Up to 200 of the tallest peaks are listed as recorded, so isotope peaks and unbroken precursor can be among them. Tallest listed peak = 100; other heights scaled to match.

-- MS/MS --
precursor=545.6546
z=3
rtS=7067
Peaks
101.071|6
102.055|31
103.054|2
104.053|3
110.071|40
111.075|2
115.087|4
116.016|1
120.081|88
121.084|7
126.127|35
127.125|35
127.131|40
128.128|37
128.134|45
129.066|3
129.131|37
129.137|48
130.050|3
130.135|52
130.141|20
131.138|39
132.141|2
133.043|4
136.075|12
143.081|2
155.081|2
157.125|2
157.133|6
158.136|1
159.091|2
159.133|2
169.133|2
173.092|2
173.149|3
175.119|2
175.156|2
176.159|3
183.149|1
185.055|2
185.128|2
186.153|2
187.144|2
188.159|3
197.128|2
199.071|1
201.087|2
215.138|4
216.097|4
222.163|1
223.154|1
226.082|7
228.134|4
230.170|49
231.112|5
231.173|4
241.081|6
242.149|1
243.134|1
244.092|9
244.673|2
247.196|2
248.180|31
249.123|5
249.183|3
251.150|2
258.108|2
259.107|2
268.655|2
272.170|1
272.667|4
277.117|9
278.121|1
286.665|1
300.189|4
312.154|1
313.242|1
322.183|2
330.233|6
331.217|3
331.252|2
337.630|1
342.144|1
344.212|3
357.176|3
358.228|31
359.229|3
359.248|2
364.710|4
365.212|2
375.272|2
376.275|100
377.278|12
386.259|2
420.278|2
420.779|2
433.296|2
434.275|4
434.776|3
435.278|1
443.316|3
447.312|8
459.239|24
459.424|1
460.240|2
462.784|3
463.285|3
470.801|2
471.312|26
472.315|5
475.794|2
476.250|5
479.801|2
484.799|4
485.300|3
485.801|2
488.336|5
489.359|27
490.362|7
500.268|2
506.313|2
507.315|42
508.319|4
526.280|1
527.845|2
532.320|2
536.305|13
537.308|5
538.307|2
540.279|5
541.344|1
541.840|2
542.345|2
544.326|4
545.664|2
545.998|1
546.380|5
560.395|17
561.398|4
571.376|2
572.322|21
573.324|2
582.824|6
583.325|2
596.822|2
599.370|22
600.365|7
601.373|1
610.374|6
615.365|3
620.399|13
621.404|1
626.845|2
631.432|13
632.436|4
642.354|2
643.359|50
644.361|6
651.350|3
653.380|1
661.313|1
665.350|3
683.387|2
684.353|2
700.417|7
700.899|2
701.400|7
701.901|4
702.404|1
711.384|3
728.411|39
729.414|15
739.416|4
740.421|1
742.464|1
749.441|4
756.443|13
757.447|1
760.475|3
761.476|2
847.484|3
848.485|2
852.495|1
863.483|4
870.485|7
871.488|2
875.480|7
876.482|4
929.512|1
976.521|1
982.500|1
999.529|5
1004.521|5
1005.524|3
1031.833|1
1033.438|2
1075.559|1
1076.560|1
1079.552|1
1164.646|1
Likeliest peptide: [+229.1629]-QLQEFEAAIK[+229.1629] (confident)
Mods: a TMT 6/10/11-plex tag on the N-terminus and a TMT 6/10/11-plex tag on K10 | Elemental formula: C69[13C]8H125N15[15N]2O21 | Theoretical neutral mass: 1633.9445 Da | Share of listed intensity explained: 63% | Backbone bonds with an ion: 9 of 9 | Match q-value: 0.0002 | Protein: A-kinase anchor protein 9 (Akap9, Q70FJ1) | Protein's organism: Mus musculus | Measured neutral mass: 1633.942 Da
What each peak is: 101.071 immonium Q, 102.055 immonium E, 115.087 int. AA-CO, 120.081 immonium F, 121.084 immonium F isotope, 126.127 reporter ion, 127.125 reporter ion, 127.131 reporter ion, 128.128 reporter ion, 128.134 reporter ion, 129.131 reporter ion, 129.137 reporter ion, 130.135 reporter ion, 130.141 reporter ion, 131.138 reporter ion, 132.141 reporter ion isotope, 143.081 int. AA, 157.133 int. AI-CO, 158.136 int. AI-CO isotope, 173.092 int. EA-CO, 185.128 int. AI, 201.087 int. EA, 230.170 cleaved tag, 231.173 cleaved tag isotope, 242.149 int. LQ, 249.123 int. EF-CO, 258.108 int. QE, 259.107 int. EF-H2O, 277.117 int. EF, 278.121 int. EF isotope, 330.233 a1, 358.228 b1, 359.229 b1 isotope, 359.248 y1-NH3, 376.275 y1, 377.278 y1 isotope, 443.316 a2, 471.312 b2, 472.315 b2 isotope, 489.359 y2, 490.362 y2 isotope, 560.395 y3, 561.398 y3 isotope, 571.376 a3, 582.824 y8^2+, 583.325 y8^2+ isotope, 599.370 b3, 631.432 y4, 632.436 y4 isotope, 700.417 a4, 711.384 b4-NH3, 728.411 b4, 729.414 b4 isotope, 742.464 y5-H2O, 760.475 y5, 761.476 y5 isotope, 847.484 a5, 848.485 a5 isotope, 875.480 b5, 876.482 b5 isotope, 976.521 a6, 1004.521 b6, 1005.524 b6 isotope, 1075.559 b7, 1076.560 b7 isotope, 1164.646 y8

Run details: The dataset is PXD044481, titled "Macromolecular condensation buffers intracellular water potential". The biological material was derived from Mus musculus. Recorded for this sample: material: primary lung fibroblasts; tmt channels: control, hypoosmotic, hyperosmotic, low temperature, high temperature (duplicates) mixed in one run. The protease here was trypsin. Run on Q Exactive, fragmented with HCD.